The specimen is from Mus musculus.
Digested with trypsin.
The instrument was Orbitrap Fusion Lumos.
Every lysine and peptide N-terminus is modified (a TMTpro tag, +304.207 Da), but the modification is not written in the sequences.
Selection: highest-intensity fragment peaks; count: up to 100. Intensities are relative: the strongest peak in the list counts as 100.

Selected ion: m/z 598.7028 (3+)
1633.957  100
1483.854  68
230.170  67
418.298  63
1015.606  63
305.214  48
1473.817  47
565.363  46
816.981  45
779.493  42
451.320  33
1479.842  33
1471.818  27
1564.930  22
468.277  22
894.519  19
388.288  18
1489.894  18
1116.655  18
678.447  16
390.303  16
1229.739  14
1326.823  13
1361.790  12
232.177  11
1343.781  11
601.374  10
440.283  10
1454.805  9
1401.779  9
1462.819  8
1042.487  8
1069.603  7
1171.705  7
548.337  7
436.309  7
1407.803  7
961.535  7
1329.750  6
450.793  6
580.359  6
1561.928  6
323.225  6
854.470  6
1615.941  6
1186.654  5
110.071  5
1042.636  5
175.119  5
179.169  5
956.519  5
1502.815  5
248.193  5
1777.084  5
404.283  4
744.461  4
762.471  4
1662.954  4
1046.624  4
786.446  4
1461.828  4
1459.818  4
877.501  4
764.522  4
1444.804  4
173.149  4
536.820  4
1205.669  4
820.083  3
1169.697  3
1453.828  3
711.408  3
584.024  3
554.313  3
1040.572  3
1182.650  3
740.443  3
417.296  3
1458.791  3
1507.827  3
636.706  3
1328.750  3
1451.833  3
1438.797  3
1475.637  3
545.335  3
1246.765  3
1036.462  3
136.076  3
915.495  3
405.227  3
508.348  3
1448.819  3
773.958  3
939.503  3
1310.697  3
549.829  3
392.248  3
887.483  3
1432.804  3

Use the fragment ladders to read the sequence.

The 3+ precursor at m/z 598.7028 corresponds to a neutral mass of 1793.087 Da.

y series, read from the C-terminus, starting from water plus a proton (19.018):
y1 451.320: +432.302 = K(+304.21)
y2 565.363: +114.043 = N
y3 678.447: +113.084 = L/I
y4 779.493: +101.046 = T
y5 894.519: +115.026 = D
y6 1326.823: +432.304 = K(+304.21)
Difference between MH+ and the last y ion: 467.27 = Y with the terminal +304.21

b ions read from the N-terminal end; the starting point is a proton (1.007):
b1 468.277: +467.270 = Y with the terminal +304.21
b3 1015.606: +547.329 = a gap, perhaps D + K(+304.21)
b4 1116.655: +101.049 = T
b5 1229.739: +113.084 = L/I
b6 1343.781: +114.042 = N
From the final b ion to the whole peptide (MH+ minus water): 432.30 = K(+304.21)

The matched peptide reads YKDTINK and has a calculated mass of 1793.087 Da. Telling L from I takes more than these masses.

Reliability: very high
Marked peaks: [(451.320, "y1"), (565.363, "y2"), (678.447, "y3"), (779.493, "y4"), (894.519, "y5"), (1326.823, "y6"), (468.277, "b1"), (450.793, "b2^2+"), (1015.606, "b3"), (1116.655, "b4"), (1229.739, "b5"), (1343.781, "b6"), (548.337, "y2-17"), (762.471, "y4-17"), (877.501, "y5-17"), (549.829, "b4-18^2+"), (440.283, "a1"), (136.076, "immonium Y"), (305.214, "tag ion")]